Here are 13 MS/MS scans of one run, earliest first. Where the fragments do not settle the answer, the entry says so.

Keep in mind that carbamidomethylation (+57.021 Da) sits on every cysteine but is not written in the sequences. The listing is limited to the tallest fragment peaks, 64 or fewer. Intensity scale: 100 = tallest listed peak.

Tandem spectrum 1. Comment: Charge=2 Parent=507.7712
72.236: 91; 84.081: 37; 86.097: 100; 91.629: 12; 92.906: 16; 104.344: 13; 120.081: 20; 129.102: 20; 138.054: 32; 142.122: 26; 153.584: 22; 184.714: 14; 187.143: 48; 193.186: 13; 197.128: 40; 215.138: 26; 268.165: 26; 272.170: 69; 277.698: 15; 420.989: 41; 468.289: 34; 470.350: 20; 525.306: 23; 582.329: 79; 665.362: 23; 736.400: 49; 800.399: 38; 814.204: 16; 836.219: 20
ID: LTAM(+15.99)GGPVPR, very high, 99%
Fragment annotation: imm. L/I at 86.10, a2 at 187.14, b2-H2O at 197.13, b2 at 215.14, b3-H2O at 268.17, y2 at 272.17, y4 at 468.29, y5 at 525.31, y6 at 582.33, y7-CH4SO at 665.36, y8-CH4SO at 736.40, y8 at 800.40

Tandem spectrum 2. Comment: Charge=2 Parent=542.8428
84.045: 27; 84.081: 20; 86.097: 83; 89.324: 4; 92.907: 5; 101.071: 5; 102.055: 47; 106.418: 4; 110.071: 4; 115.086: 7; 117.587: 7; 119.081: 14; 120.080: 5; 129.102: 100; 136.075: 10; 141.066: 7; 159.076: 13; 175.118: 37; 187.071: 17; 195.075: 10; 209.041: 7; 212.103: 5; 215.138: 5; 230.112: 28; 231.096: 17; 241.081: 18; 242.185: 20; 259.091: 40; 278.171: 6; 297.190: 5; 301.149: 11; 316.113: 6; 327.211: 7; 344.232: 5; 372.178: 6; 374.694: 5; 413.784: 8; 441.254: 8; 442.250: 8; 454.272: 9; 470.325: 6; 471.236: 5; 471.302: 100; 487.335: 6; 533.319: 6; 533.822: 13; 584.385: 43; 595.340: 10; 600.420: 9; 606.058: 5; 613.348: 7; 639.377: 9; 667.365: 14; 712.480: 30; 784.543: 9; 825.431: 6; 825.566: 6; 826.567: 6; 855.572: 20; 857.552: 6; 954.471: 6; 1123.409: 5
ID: TQAAILAIRK, high, 90%
Fragment annotation: imm. Q-NH3 at 84.05, imm. K-NH3 at 84.08, imm. L/I at 86.10, imm. Q at 101.07, y1-H2O at 129.10, b2-H2O at 212.10, b2 at 230.11, b3 at 301.15, y4 at 487.34, y5 at 600.42, y7 at 784.54, y8 at 855.57

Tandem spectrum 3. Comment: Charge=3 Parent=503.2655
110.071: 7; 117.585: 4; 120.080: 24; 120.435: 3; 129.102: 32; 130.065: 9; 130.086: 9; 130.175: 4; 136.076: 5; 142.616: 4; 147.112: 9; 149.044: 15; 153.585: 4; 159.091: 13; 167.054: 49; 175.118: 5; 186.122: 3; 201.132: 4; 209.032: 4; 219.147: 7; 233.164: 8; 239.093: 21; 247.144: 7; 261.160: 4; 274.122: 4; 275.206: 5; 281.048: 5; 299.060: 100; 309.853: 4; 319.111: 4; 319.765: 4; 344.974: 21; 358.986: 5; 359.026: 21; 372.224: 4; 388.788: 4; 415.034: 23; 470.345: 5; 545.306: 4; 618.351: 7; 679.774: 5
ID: KFLADWETQNKK, high, 90%
Fragment annotation: imm. F at 120.08, y1-H2O at 129.10, y1-NH3 at 130.09, y1 at 147.11, imm. W at 159.09, b3-H2O²⁺ at 186.12, y2 at 275.21, b3-NH3 at 372.22, y5 at 618.35

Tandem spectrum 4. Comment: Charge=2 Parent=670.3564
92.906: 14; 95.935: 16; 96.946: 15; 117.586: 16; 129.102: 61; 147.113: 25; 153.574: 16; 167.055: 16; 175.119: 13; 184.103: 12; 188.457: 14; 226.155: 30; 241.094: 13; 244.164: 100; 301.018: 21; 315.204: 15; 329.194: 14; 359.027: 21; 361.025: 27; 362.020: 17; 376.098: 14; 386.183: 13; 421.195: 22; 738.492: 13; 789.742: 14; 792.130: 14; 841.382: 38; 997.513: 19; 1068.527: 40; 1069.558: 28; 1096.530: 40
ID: RQSPGWELAAPK, high, 90%
Fragment annotation: y1-H2O at 129.10, y1 at 147.11, y2-H2O at 226.16, y2 at 244.16, y3 at 315.20, b7²⁺ at 421.20, b7 at 841.38, b10 at 1096.53

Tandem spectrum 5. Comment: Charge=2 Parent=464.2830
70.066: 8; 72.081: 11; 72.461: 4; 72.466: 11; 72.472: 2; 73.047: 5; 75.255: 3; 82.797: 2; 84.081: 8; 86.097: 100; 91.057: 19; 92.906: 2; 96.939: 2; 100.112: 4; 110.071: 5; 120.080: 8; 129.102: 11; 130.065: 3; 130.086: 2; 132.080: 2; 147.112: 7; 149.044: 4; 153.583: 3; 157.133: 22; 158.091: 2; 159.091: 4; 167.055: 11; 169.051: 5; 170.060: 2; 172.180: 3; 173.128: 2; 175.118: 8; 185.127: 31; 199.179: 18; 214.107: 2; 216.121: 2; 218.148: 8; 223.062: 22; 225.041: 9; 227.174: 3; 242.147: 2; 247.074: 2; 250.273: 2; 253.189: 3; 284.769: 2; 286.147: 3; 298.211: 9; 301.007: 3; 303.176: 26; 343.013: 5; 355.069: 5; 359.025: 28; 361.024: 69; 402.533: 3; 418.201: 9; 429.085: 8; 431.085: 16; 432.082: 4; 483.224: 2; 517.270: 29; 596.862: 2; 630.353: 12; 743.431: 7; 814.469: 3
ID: LALIVDAGR, very high, 99%
Fragment annotation: imm. V at 72.08, imm. L/I at 86.10, a2 at 157.13, y1-NH3 at 158.09, y1 at 175.12, b2 at 185.13, int. LI-CO at 199.18, int. LI at 227.17, y3-NH3 at 286.15, b3 at 298.21, y3 at 303.18, y4 at 418.20, y5 at 517.27, y6 at 630.35, y7 at 743.43, y8 at 814.47

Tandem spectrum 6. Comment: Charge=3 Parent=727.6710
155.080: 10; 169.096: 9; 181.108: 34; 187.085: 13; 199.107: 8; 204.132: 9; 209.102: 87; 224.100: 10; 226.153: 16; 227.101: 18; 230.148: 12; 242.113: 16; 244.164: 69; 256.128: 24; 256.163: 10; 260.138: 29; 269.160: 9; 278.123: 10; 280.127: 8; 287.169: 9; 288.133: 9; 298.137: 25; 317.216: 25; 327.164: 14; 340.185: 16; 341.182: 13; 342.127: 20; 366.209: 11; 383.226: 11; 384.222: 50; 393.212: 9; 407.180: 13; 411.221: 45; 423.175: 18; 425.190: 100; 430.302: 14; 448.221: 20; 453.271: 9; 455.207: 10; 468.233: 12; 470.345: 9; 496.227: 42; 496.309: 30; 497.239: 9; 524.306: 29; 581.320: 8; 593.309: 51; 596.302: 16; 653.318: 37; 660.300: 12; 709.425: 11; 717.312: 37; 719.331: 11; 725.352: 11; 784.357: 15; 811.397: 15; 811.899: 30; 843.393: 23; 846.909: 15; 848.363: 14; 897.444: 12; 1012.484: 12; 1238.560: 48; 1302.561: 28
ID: TWHAPGTKPEDLMGPDGM(+15.99)PK, high, 90%
Fragment annotation: y2-H2O at 226.15, y2 at 244.16, int. PGT at 256.13, a2 at 260.14, int. GTK-H2O at 269.16, int. GTK at 287.17, b2 at 288.13, int. APGT at 327.16, int. PED at 342.13, y4-CH4SO at 384.22, b3-H2O at 407.18, b3 at 425.19, y4 at 448.22, a4 at 468.23, b4 at 496.23, y6-CH4SO at 596.30, y7-CH4SO at 653.32, y6 at 660.30, y7 at 717.31, y8-CH4SO at 784.36, y16-CH4SO²⁺ at 811.40, y16²⁺ at 843.39, y8 at 848.36, y9-CH4SO at 897.44, y12-CH4SO at 1238.56, y12 at 1302.56

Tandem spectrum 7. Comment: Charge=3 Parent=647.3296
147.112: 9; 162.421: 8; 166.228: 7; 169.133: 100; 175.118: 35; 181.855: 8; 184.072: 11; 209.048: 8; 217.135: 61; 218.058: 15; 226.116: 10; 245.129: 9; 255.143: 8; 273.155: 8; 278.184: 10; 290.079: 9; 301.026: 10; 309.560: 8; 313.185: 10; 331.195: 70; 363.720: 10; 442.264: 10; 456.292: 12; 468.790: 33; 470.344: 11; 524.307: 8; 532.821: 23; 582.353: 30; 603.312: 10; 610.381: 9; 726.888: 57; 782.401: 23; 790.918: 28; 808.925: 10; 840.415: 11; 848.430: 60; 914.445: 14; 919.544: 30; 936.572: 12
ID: LMDQCEVQPIGGRPAIR, very high, 99%
Fragment annotation: y1 at 175.12, a2 at 217.14, int. QP at 226.12, b2 at 245.13, int. CE at 290.08, y7²⁺ at 363.72, y4 at 456.29, y9²⁺ at 468.79, y10-NH3²⁺ at 524.31, y10²⁺ at 532.82, y11²⁺ at 582.35, y13²⁺ at 726.89, y14-NH3²⁺ at 782.40, y14²⁺ at 790.92, y15²⁺ at 848.43, y9-NH3 at 919.54, y9 at 936.57

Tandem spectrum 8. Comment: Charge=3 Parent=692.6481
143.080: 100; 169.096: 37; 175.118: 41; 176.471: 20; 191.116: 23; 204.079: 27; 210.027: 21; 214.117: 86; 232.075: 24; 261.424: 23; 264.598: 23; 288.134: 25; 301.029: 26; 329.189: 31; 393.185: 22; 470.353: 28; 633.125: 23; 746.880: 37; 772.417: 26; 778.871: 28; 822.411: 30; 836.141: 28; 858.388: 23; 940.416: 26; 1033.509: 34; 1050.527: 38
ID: AAAFCANQQLDHLNEAM(+15.99)R, high, 90%
Fragment annotation: b2 at 143.08, y1 at 175.12, b3 at 214.12, y3-CH4SO at 329.19, y3 at 393.19, y7-CH4SO at 822.41, y14²⁺ at 858.39, y9-CH4SO at 1050.53

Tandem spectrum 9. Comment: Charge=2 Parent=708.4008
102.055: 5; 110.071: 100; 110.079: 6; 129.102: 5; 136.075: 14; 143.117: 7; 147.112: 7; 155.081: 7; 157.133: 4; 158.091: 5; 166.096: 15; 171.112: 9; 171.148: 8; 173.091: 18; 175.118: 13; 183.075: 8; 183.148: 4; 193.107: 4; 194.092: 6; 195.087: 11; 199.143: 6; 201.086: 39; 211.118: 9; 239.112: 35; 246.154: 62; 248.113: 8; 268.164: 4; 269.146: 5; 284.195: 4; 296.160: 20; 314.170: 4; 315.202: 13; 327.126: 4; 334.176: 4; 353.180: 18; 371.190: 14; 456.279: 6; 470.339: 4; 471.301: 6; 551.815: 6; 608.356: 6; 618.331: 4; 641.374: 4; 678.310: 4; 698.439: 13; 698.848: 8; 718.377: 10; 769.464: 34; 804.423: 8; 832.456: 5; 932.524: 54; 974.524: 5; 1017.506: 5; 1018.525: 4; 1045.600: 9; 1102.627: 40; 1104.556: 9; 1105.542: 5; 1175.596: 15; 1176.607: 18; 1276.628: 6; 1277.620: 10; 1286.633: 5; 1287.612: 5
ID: EALGLYANLRPAK, very high, 99%
Fragment annotation: a1 at 102.06, y1-H2O at 129.10, imm. Y at 136.08, int. LG-CO at 143.12, y1 at 147.11, int. LG at 171.11, a2 at 173.09, b2-H2O at 183.08, b2 at 201.09, int. LGL at 284.20, b3-H2O at 296.16, b3 at 314.17, y3 at 315.20, int. GLY at 334.18, b4-H2O at 353.18, b4 at 371.19, y4 at 471.30, y10²⁺ at 551.82, y11²⁺ at 608.36, y6 at 698.44, b7 at 718.38, y7 at 769.46, y8 at 932.52, y9 at 1045.60, y10 at 1102.63

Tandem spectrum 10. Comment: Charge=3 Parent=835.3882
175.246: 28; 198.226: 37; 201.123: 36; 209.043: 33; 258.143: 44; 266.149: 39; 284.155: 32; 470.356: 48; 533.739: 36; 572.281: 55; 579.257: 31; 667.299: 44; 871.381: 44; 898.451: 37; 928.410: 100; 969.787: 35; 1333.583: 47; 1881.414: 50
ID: GVTVTVFHDTNPGNHGPSDSFYR, low, 60%
Fragment annotation: int. VT at 201.12, b3 at 258.14, y4 at 572.28, y12²⁺ at 667.30, y7 at 871.38, y8 at 928.41, y12 at 1333.58

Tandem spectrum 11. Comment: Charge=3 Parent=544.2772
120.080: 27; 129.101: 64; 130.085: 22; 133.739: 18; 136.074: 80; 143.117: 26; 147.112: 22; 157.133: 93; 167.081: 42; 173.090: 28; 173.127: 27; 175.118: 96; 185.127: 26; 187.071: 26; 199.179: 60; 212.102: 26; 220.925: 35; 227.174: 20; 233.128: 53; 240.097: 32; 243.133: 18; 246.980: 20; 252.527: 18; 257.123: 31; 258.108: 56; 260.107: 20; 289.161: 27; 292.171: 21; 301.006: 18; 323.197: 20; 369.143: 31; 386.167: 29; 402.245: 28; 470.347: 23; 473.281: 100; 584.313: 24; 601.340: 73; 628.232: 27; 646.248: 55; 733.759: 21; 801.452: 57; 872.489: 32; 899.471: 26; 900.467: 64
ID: EMEQQIASLQALNR, very high, 99%
Fragment annotation: y1 at 175.12, y2 at 289.16, int. EQQ at 386.17, y3 at 402.25, y4 at 473.28, y5-NH3 at 584.31, y5 at 601.34, b5-H2O at 628.23, b5 at 646.25, y7 at 801.45, y8 at 872.49

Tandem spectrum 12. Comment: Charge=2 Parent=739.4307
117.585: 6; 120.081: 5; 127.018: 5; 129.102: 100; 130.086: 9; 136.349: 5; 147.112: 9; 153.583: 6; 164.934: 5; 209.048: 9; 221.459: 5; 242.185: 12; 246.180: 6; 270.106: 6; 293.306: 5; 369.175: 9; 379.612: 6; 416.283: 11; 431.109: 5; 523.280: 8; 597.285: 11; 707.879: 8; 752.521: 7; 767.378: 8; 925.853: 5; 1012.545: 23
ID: (-17.03)-QILKPGDVIDVAVK, low, 60%
Fragment annotation: y1-H2O at 129.10, y1-NH3 at 130.09, y1 at 147.11, y2 at 246.18, y4 at 416.28, b10-NH3²⁺ at 523.28

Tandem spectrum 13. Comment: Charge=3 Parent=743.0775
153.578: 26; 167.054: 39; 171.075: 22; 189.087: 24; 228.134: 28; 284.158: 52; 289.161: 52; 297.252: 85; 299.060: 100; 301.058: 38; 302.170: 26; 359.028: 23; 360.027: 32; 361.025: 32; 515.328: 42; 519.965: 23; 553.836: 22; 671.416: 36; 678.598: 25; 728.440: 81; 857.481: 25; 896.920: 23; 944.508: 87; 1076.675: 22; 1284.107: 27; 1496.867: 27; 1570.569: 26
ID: STLLNIIAGLDTASEGGVLLGGR, high, 90%
Fragment annotation: b2-H2O at 171.08, b2 at 189.09, int. LN at 228.13, b3-H2O at 284.16, y3 at 289.16, b3 at 302.17, y5 at 515.33, y7 at 671.42, y8 at 728.44, y9 at 857.48, y10 at 944.51

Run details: Species: Nitrospira moscoviensis. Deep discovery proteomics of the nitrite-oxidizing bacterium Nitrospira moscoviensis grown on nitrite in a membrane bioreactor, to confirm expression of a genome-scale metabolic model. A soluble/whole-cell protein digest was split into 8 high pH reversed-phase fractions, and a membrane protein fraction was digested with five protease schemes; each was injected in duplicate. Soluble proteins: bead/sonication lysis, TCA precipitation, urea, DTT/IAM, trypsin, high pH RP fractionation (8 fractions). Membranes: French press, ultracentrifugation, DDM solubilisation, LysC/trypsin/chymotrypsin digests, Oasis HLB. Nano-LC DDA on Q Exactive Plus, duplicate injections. Sample details: run type: fraction series; strain: M-1; genome: NZ_CP011801.1; material: cells; medium: NOB mineral salts medium with nitrite; setting: membrane bioreactor, steady state; extract: soluble protein fraction, high pH reversed-phase fractionated; fraction: high pH fraction 5. Protease used: trypsin.